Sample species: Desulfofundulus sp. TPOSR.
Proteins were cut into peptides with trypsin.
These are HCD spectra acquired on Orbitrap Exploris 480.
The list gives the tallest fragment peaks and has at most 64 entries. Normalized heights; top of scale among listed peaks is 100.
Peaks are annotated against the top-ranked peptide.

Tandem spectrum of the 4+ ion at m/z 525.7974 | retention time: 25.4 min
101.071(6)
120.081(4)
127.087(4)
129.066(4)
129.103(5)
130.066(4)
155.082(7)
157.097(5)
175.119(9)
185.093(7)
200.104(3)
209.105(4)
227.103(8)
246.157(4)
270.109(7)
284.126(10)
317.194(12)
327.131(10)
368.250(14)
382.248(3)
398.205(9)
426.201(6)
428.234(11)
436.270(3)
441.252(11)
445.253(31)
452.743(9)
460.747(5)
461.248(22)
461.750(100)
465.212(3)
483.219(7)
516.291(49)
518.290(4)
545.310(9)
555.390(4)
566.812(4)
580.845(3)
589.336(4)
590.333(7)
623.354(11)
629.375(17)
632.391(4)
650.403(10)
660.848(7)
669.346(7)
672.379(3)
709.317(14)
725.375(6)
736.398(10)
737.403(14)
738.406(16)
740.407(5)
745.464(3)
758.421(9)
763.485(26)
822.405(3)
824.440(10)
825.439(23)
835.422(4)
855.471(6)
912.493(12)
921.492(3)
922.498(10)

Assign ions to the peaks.
y1: 175.119
y2: 246.157
y3: 317.194
y4: 445.253
y5: 516.291
y6: 629.375
y7: 758.421
y8: 855.471
y9: 912.493
y14 2+: 669.346
b2: 209.105
b4: 436.270
b6: 650.403
b7: 763.485
b7 2+: 382.248
b11 2+: 545.310
b13 2+: 623.354
b15 2+: 736.398
y7-H2O: 740.407
y17-NH3 2+: 824.440
b6-H2O: 632.391
int. PG-CO: 127.087
int. GV-CO: 129.103
int. PG: 155.082
int. GV: 157.097
int. AQ: 200.104
int. PE: 227.103
int. PGD: 270.109
int. GPE: 284.126
int. PGDG: 327.131
int. PGDGV: 426.201
int. PGDGVG: 483.219
Q immonium: 101.071

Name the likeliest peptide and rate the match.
{"AHKVTLIPGDGVGPEIAQAAR": "99%"}

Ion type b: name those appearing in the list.
b2, b4, b6, b7, b11, b13 and b15.